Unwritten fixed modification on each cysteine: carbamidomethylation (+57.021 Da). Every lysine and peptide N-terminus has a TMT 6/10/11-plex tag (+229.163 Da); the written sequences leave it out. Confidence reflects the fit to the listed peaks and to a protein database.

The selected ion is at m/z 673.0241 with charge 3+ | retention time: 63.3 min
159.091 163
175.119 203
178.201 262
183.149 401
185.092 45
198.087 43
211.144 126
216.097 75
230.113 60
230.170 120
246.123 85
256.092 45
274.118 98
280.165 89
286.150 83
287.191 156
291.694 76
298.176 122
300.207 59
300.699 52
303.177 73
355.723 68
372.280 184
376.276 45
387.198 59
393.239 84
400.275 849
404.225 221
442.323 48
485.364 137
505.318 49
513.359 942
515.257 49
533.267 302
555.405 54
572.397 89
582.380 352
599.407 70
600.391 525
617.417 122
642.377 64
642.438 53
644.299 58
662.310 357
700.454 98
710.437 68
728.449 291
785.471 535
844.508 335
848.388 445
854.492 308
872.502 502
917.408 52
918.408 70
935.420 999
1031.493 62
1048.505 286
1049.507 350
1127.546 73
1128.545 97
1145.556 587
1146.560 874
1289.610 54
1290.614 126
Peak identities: y1 +R at 175.119, y2 +Q at 303.177, y3 +T at 404.225, y4 +E at 533.267, y5 +E at 662.310, y6 +W at 848.388, y7 +S at 935.420, y8 +L at 1048.505, y9 +P at 1145.556, y11 +GS at 1289.610, b1 +G at 287.191, b2 +L at 400.275, b3 +L at 513.359, b4 +S at 600.391, b5 +Q at 728.449, b6 +G at 785.471, b7 +S at 872.502, y2-NH3 at 286.150, y3-NH3 at 387.198, y4-H2O at 515.257, y5-H2O at 644.299, y7-H2O at 917.408, y9-H2O at 1127.546, b4-H2O at 582.380, b5-H2O at 710.437, b7-H2O at 854.492, a2 at 372.280, a3 at 485.364, a4 at 572.397, a5 at 700.454, a7 at 844.508, internal PL-CO at 183.149, internal SP at 185.092, internal SQ-H2O at 198.087, internal PL at 211.144, internal SQ at 216.097, internal TQ at 230.113, internal SW-CO at 246.123, internal SW at 274.118, internal SPL-H2O at 280.165, internal SPL at 298.176, imm. W at 159.091, tag ion at 230.170, y8 13C at 1049.507, y9-H2O 13C at 1128.545
Leading candidate: GLLSQGSPLSWEETQR, very strong, 99%
Calculated mass: 2016.0479 Da | Precursor error: +1.3 ppm | Explained intensity: 83% | Bonds covered: 15 of 15 | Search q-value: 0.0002

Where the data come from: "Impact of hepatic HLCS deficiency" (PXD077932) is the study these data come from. The origin of the sample is Mus musculus. Conditions of this sample: run type: fraction series; material: liver; genotype: Hlcs floxed; time: 24 h fasted; tmt mix: eGFP-injected control and iCre-injected Hlcs liver knockout; fraction: 7. The proteins were cleaved with trypsin. For these measurements the instrument was Orbitrap Fusion Lumos and fragmentation was done by HCD.